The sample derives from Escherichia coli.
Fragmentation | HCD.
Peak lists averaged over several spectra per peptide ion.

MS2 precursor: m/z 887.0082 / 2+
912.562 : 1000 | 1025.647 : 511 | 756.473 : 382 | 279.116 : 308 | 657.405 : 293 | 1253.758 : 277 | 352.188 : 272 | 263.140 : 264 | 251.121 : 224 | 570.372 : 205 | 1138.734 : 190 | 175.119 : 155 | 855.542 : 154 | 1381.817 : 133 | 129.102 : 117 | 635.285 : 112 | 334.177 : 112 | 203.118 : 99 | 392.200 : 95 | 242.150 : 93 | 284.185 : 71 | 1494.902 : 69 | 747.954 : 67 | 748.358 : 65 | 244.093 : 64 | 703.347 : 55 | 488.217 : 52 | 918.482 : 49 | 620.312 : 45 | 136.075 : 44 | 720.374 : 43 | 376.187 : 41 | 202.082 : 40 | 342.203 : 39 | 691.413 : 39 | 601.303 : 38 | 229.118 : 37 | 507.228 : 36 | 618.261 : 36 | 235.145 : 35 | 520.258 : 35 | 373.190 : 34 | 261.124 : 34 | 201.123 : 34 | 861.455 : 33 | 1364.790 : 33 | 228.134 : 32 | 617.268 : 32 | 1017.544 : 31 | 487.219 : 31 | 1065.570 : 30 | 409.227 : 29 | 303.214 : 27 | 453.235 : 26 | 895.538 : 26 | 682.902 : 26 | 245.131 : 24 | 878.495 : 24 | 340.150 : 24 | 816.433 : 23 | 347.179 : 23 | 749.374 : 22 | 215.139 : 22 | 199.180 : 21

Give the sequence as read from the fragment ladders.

Given a precursor m/z of 887.0082 and a charge of 2+, the neutral mass equals 1772.002 Da.

Start at 19.018 (water plus a proton) and follow the y series from the C-terminus:
y1 175.119: +156.101 = R
y2 303.214: +128.095 = K
y? 570.372: +267.158 = residues not identified by this step
y? 657.405: +87.033 = S
y? 756.473: +99.068 = V
y? 855.542: +99.069 = V
y? 912.562: +57.020 = G
y? 1025.647: +113.085 = L/I
y? 1138.734: +113.087 = L/I
y? 1253.758: +115.024 = D
y? 1381.817: +128.059 = Q
y? 1494.902: +113.085 = L/I
Final y -> MH+: 278.11 = a gap that could be D + Y, or F + M

b ladder from the N-terminus, baseline proton = 1.007:
b2 279.116: +278.109 = a gap that could be D + Y, or F + M
b3 392.200: +113.084 = L/I
b4 520.258: +128.058 = Q
b5 635.285: +115.027 = D
b7 861.455: +226.170 = perhaps L/I + L/I
b8 918.482: +57.027 = G
b9 1017.544: +99.062 = V

Sequence with mass gaps: [278.109]LQDLLGVVS[267.158]KR. I and L are not distinguished.

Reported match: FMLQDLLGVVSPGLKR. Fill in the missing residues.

FM accounts for the 278.109 gap (calc. 278.109).
PGL accounts for the 267.158 gap (calc. 267.158).
The peptide's calculated mass is 1772.002 Da.

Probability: 0.99
Peaks accounted for: y1 175.12 | internal DL-CO 201.12 | internal DL 229.12 | internal LQ 242.15 | internal QD 244.09 | internal ML 245.13 | a2 251.12 | b2 279.12 | y2 303.21 | internal DLL 342.20 | internal MLQ 373.19 | b3 392.20 | internal MLQD 488.22 | b4 520.26 | y5 570.37 | b5-NH3 618.26 | b5 635.29 | y6 657.41 | y13-NH3 2+ 682.90 | y13 2+ 691.41 | y14 2+ 747.95 | y7 756.47 | y8 855.54 | b7 861.46 | p-NH3 2+ 878.50 | y9-NH3 895.54 | y9 912.56 | b8 918.48 | b9 1017.54 | y10 1025.65 | y11 1138.73 | y12 1253.76 | y13-NH3 1364.79 | y13 1381.82 | y14 1494.90